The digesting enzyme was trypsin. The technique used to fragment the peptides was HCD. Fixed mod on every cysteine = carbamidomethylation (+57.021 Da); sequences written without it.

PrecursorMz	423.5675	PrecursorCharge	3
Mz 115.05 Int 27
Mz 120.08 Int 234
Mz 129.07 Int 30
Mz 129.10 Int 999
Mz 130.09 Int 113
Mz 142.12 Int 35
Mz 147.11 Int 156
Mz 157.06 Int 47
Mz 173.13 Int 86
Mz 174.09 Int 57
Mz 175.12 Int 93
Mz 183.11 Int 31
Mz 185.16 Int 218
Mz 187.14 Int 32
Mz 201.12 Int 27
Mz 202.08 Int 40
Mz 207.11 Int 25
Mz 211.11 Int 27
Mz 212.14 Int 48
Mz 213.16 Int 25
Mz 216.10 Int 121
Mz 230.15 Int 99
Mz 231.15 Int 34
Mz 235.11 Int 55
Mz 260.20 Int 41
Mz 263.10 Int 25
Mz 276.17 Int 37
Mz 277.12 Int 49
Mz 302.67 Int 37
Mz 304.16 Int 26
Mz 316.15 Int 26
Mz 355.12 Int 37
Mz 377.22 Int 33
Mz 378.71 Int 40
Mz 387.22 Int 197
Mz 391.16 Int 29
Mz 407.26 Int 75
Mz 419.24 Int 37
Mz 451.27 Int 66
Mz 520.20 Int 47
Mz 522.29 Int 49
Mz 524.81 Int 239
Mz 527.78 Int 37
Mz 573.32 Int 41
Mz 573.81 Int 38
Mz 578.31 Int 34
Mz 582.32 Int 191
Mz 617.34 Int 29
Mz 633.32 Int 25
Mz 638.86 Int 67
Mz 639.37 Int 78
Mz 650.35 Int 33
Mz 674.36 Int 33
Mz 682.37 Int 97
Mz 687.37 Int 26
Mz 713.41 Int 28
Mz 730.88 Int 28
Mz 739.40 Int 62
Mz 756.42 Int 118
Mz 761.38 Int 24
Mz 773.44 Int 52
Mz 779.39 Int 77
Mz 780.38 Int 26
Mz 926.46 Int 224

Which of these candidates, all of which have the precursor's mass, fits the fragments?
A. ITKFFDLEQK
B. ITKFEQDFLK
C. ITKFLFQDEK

Selected: B, ITKFEQDFLK.

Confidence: firm
Fragment matches:
mz,ion
120.08,immonium F
129.10,y1-H2O
130.09,y1-NH3
147.11,y1
187.14,a2
260.20,y2
377.22,internal TKF
391.16,internal QDF
407.26,y3
520.20,internal FEQD
522.29,y4
527.78,y8(2+)
578.31,y9(2+)
633.32,y5-NH3
650.35,y5
761.38,y6-H2O
779.39,y6
926.46,y7